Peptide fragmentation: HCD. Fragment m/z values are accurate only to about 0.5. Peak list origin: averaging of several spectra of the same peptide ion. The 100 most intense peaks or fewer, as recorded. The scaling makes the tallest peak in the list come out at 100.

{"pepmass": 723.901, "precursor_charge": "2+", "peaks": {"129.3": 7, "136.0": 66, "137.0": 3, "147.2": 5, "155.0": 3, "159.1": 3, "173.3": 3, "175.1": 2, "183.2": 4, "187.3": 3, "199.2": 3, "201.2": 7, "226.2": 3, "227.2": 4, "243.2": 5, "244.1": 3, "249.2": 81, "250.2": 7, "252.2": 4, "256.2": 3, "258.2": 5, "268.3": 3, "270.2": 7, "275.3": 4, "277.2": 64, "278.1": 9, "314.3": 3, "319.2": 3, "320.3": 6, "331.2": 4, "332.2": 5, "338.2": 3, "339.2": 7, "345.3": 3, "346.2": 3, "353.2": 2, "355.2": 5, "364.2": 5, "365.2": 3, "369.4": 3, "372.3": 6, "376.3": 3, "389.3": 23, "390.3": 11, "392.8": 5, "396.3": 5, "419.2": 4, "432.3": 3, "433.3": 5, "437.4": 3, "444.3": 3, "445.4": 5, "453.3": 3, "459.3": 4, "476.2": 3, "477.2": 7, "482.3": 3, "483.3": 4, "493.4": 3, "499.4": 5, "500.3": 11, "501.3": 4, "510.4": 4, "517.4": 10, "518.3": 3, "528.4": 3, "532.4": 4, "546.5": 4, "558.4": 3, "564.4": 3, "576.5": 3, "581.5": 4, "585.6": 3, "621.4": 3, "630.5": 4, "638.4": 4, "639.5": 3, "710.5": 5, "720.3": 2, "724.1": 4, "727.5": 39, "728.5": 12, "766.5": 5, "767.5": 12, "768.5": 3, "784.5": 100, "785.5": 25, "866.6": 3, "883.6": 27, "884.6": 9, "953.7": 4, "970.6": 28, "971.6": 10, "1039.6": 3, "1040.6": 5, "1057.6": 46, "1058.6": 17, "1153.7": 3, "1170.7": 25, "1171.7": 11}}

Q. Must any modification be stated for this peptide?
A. Modifications to report: none.

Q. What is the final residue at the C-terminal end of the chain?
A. Residue: lysine (K).

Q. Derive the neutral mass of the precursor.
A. That works out to 1445.787 Da: (m/z − 1.00728) × 2.

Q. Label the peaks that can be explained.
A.
* 147.2 = y1 +K
* 275.3 = y2 +Q
* 389.3 = y3 +N
* 517.4 = y4 +Q
* 630.5 = y5 +L
* 727.5 = y6 +P
* 784.5 = y7 +G
* 883.6 = y8 +V
* 970.6 = y9 +S
* 1057.6 = y10 +S
* 1170.7 = y11 +L
* 277.2 = b2 +YL
* 390.3 = b3 +L
* 564.4 = b5 +SS
* 258.2 = y2-NH3
* 499.4 = y4-H2O
* 500.3 = y4-NH3
* 710.5 = y6-NH3
* 767.5 = y7-NH3
* 1039.6 = y10-H2O
* 1153.7 = y11-NH3
* 459.3 = b4-H2O
* 249.2 = a2
* 501.3 = y4-NH3 isotope
* 518.3 = y4 isotope
* 728.5 = y6 isotope
* 768.5 = y7-NH3 isotope
* 785.5 = y7 isotope
* 884.6 = y8 isotope
* 971.6 = y9 isotope
* 1171.7 = y11 isotope

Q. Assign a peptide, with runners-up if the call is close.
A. YLLSSVGPLQNQK (prob. 0.99)